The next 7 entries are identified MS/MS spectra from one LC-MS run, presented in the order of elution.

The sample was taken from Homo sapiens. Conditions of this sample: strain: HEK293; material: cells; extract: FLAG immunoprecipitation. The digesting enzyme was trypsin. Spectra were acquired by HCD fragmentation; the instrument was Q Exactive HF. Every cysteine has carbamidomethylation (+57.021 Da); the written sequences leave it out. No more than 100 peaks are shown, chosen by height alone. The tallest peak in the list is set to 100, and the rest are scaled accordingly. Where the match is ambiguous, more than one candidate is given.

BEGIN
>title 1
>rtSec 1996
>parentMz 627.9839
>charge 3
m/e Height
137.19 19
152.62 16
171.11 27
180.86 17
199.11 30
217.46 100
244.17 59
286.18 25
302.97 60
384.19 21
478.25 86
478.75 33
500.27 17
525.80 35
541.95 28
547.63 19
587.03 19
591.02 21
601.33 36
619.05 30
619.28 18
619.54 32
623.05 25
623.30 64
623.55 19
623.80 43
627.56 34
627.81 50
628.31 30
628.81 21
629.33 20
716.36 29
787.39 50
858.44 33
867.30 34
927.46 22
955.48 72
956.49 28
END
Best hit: TPNAGGKATEPAADTGAQPK (0.90)
PTMs: none | Bond coverage: 9 of 19 | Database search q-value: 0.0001 | Taxon: Homo sapiens
Peaks accounted for:
y2	244.17
y5	500.27
y6	601.33
y7	716.36
y8	787.39
y9	858.44
y10	955.48
y10++	478.25
b2	199.11
b4	384.19
b10	927.46
a2	171.11
y10++ iso1	478.75
y10 iso1	956.49

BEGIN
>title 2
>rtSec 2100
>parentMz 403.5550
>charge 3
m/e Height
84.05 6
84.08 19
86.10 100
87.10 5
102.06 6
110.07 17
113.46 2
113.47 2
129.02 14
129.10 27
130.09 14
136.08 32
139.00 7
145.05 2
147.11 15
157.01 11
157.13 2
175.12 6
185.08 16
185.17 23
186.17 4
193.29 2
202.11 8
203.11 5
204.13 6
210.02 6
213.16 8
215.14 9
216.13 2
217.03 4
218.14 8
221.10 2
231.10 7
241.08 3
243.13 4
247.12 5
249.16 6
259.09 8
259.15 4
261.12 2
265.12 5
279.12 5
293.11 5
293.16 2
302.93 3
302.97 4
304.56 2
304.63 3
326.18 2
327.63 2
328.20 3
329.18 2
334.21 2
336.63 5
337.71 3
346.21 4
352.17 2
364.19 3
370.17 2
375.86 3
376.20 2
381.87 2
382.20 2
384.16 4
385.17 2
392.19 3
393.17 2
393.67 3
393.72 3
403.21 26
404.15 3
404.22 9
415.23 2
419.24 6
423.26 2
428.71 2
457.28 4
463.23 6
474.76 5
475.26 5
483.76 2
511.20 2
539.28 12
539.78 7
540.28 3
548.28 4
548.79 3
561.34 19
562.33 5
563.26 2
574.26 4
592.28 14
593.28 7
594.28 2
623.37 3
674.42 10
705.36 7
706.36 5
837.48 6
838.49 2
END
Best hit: IEEYISKQAK (0.99)
PTMs: none | Bond coverage: 7 of 9 | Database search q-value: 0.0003 | Taxon: Homo sapiens
Peaks accounted for:
y1	147.11
y3	346.21
y5	561.34
y6	674.42
y6++	337.71
y7	837.48
y7++	419.24
y8++	483.76
y9++	548.28
b2	243.13
y1-H2O	129.10
y1-NH3	130.09
y3-H2O	328.20
y3-NH3	329.18
y4-NH3	457.28
y8-H2O++	474.76
y8-NH3++	475.26
y9-H2O++	539.28
a2	215.14
int(SK)	216.13
int(EE-CO)	231.10
int(EE-H2O)	241.08
int(EE)	259.09
int(EY-CO)	265.12
int(EY)	293.11
int(YIS)	364.19
int(SKQA)	415.23
Imm-E-H2O	84.05
Imm-K-NH3	84.08
Imm-L/I	86.10
Imm-E	102.06
Imm-Y	136.08
Imm-L/I iso1	87.10
y9-H2O++ iso1	539.78
y9++ iso1	548.79
y7 iso1	838.49

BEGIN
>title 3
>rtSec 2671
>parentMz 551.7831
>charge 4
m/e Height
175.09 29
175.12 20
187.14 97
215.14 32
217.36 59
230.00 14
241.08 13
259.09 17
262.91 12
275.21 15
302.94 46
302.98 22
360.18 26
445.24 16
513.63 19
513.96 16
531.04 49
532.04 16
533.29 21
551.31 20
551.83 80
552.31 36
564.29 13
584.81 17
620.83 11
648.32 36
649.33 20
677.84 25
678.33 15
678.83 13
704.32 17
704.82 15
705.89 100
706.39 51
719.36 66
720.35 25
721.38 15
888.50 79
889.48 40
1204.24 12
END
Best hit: QKKLEVAMEEEGLADEEKK (0.90)
PTMs: none | Bond coverage: 6 of 18 | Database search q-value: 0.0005 | Taxon: Homo sapiens
Peaks accounted for:
y2	275.21
y4	533.29
y5	648.32
y6	719.36
y6++	360.18
y8++	445.24
y12++	704.32
b10-H2O++	584.81
b12-H2O++	677.84
y5 iso1	649.33
b12-H2O++ iso1	678.33
b12-H2O++ iso2	678.83
y12++ iso1	704.82

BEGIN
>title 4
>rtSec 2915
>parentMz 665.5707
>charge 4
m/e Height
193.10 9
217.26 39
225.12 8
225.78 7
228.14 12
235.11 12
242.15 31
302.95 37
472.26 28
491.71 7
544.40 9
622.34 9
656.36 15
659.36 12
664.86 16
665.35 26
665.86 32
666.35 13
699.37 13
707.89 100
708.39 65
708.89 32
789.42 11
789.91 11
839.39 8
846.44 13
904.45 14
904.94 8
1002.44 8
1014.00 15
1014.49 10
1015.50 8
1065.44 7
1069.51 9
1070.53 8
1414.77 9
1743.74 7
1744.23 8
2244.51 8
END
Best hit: IQFDEGYDNYPGQEKTDDLKKR (0.90)
PTMs: none | Bond coverage: 7 of 21 | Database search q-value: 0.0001 | Taxon: Homo sapiens
Peaks accounted for:
y4	544.40
y11++	659.36
y12	1414.77
y12++	707.89
y12+++	472.26
y13++	789.42
y14++	846.44
y17++	1014.00
b2	242.15
y10-NH3++	622.34
y12-NH3++	699.37
y18-H2O++	1069.51
b2-NH3	225.12
y12++ iso1	708.39
y12++ iso2	708.89

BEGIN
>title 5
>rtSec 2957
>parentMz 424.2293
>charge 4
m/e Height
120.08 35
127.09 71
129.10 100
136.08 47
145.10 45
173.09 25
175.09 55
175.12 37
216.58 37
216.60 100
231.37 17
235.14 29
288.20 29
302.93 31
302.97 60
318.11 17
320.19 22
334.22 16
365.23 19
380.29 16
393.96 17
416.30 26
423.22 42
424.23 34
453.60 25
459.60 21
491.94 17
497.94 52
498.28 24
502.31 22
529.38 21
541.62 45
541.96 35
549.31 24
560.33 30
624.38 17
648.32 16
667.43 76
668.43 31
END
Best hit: AMDEKKFDEALKLR (0.99)
PTMs: none | Bond coverage: 10 of 13 | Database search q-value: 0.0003 | Taxon: Homo sapiens
Peaks accounted for:
y1	175.12
y2	288.20
y3	416.30
y4	529.38
y6++	365.23
y9++	560.33
y10++	624.38
y11+++	459.60
y12+++	497.94
y13+++	541.62
b3	318.11
a2	175.09
Imm-F	120.08
y12+++ iso1	498.28
y13+++ iso1	541.96

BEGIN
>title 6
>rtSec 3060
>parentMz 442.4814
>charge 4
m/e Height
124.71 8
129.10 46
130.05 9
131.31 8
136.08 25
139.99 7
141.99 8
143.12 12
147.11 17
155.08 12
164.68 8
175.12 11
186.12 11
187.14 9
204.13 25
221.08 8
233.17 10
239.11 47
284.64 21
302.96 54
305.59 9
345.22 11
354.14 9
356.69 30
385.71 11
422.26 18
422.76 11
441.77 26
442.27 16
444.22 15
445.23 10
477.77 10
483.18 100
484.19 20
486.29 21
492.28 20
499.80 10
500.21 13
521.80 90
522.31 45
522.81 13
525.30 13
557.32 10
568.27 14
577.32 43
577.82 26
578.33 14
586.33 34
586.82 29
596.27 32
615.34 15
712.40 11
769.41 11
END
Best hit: THEDIEAQIREIQGK (0.99)
PTMs: none | Bond coverage: 8 of 14 | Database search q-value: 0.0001 | Taxon: Homo sapiens
Peaks accounted for:
y1	147.11
y2	204.13
y7++	422.26
y8++	486.29
y9++	521.80
y10++	586.33
b2	239.11
b4	483.18
b5	596.27
y1-H2O	129.10
y2-H2O	186.12
y8-NH3++	477.77
y10-H2O++	577.32
a5	568.27
y7++ iso1	422.76
b4 iso1	484.19
y9++ iso1	522.31
y9++ iso2	522.81
y10-H2O++ iso1	577.82
y10-H2O++ iso2	578.33
y10++ iso1	586.82

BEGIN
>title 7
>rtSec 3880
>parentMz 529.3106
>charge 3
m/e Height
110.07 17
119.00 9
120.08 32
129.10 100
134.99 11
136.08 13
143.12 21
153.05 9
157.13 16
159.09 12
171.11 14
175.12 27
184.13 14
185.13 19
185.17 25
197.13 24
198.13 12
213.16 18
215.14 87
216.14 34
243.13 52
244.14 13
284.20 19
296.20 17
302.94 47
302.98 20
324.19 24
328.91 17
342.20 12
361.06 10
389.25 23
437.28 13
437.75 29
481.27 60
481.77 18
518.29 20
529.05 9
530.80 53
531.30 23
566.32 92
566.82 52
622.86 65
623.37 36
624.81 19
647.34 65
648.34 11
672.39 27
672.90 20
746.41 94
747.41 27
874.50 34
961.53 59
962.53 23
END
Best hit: ELVLAVSKVEELTR (0.99)
PTMs: none | Bond coverage: 10 of 13 | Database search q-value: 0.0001 | Taxon: Homo sapiens
Peaks accounted for:
y1	175.12
y3	389.25
y4	518.29
y5	647.34
y6	746.41
y7	874.50
y7++	437.75
y8	961.53
y8++	481.27
y10++	566.32
y11++	622.86
y12++	672.39
b2	243.13
b3	342.20
b3-H2O	324.19
a2	215.14
int(AV-CO)	143.12
int(LA-CO)	157.13
int(AV)	171.11
int(LA)	185.13
int(LV-CO)	185.17
int(LV)	213.16
int(SK)	216.14
int(VLA)	284.20
b2 iso1	244.14
y8++ iso1	481.77
y10++ iso1	566.82
y11++ iso1	623.37
y5 iso1	648.34
y6 iso1	747.41
y8 iso1	962.53